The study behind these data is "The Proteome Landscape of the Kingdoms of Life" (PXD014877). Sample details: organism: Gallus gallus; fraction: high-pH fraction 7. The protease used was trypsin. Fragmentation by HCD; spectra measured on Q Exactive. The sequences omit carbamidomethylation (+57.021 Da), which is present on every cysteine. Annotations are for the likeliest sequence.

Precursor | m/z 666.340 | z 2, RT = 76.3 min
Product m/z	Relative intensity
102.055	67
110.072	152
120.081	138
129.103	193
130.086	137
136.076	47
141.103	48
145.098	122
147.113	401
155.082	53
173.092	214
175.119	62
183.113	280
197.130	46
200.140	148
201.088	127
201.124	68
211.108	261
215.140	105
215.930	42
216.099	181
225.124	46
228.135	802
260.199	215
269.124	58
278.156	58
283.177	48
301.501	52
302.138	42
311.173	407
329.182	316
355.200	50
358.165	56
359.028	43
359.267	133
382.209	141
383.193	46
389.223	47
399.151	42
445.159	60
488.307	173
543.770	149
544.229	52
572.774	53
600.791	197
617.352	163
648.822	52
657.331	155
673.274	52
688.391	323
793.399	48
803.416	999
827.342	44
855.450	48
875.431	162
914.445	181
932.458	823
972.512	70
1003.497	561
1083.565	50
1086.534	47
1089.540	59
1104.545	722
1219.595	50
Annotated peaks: 102.055 imm. E | 129.103 y1-H2O | 130.086 y1-NH3 | 145.098 int(TA-CO) | 147.113 y1 | 155.082 int(TA-H2O) | 173.092 int(TA) | 200.140 a2 | 201.088 int(AE) | 211.108 b2-NH3 | 216.099 int(NT) | 228.135 b2 | 260.199 y2 | 302.138 int(TAE) | 311.173 b3-H2O | 329.182 b3 | 359.267 y3 | 382.209 b4-H2O | 383.193 b4-NH3 | 445.159 int(EDAE) | 488.307 y4 | 543.770 y10-H2O^2 | 600.791 y11-H2O^2 | 617.352 y5 | 657.331 p-H2O^2 | 688.391 y6 | 803.416 y7 | 827.342 b8-NH3 | 914.445 y8-H2O | 932.458 y8 | 1003.497 y9 | 1086.534 y10-H2O | 1104.545 y10
Rank 1: LNTAEDAEEVIK (confident, 99%)
Mods: none
Backbone bonds with an ion: 10 of 11
Order taken from the database: L1-N2